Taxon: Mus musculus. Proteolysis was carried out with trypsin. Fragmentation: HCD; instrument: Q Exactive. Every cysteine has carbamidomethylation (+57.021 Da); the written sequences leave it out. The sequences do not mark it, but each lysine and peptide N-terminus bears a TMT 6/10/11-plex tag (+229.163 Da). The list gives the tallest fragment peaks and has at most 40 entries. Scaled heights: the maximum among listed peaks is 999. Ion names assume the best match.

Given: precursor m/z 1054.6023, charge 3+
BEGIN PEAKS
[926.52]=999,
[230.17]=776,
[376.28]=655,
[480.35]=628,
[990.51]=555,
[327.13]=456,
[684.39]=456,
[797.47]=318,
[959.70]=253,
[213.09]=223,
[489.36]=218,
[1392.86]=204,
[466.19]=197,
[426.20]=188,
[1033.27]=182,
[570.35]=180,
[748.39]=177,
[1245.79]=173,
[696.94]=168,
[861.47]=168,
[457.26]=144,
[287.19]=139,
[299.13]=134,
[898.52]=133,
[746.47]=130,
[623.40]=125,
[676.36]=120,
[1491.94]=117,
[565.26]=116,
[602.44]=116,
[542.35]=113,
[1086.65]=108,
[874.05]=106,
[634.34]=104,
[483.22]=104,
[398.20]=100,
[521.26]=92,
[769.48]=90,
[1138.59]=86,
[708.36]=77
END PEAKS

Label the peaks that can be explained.
213.09: internal-PD | 230.17: tag ion | 287.19: b1 | 327.13: internal-PDN | 376.28: y1 | 426.20: internal-PDNV | 457.26: b3-CH4SO | 480.35: y4²⁺ | 483.22: internal-PDNVG | 489.36: y2 | 521.26: b3 | 570.35: b4-CH4SO | 602.44: y3 | 623.40: y7²⁺ | 634.34: b4 | 684.39: b5-CH4SO | 696.94: y8²⁺ | 746.47: y9²⁺ | 748.39: b5 | 797.47: b6-CH4SO | 861.47: b6 | 874.05: y12²⁺ | 926.52: b7-CH4SO | 959.70: y4 | 990.51: b7 | 1033.27: p-CH4SO³⁺ | 1086.65: y16²⁺ | 1138.59: b9-CH4SO | 1245.79: y7 | 1392.86: y8 | 1491.94: y9

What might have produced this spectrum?
GM[+15.9949]SLNLEPDNVGVVVFGNDKLIK (very high, 99%)

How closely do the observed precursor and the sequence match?
theoretical_mz=1054.5998; error=+2.4 ppm.